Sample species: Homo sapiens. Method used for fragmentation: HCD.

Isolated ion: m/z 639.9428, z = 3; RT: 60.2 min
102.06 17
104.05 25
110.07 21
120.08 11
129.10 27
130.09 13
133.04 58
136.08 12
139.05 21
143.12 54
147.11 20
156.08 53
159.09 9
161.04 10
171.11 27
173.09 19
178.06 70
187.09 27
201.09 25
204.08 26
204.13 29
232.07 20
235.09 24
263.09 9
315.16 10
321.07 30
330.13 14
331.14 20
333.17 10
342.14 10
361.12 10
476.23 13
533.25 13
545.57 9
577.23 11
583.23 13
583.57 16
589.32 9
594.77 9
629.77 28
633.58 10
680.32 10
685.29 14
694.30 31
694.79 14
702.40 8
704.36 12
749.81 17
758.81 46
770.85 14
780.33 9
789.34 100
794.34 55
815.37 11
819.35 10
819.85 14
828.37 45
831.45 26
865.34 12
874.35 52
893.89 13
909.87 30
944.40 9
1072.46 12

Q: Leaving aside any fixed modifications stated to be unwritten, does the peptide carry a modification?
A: Yes, the following: carbamidomethylation on C3.

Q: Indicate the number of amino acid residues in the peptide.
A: Length: 16 residues.

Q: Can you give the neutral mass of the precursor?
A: Using (m/z − 1.00728) × 3, the mass is 1916.807 Da.

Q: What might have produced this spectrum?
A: {"VAC(cam)AEEWQESRTEGEH": 0.99}

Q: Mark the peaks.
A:
* 102.06 = immonium E
* 110.07 = immonium H
* 133.04 = immonium C(cam)
* 143.12 = a(2)+
* 156.08 = y(1)+
* 159.09 = immonium W
* 171.11 = b(2)+
* 330.13 = int. AEE
* 331.14 = b(3)+
* 342.14 = y(3)+
* 361.12 = int. C(cam)AE
* 583.23 = y(14)+++
* 583.57 = y(14)+++ 13C
* 629.77 = y(10)++
* 685.29 = y(11)-H2O++
* 694.30 = y(11)++
* 749.81 = y(12)-H2O++
* 758.81 = y(12)++
* 780.33 = b(13)-NH3++
* 794.34 = y(13)++
* 815.37 = y(7)+
* 865.34 = y(14)-H2O++
* 874.35 = y(14)++
* 909.87 = y(15)++
* 944.40 = y(8)+
* 1072.46 = y(9)+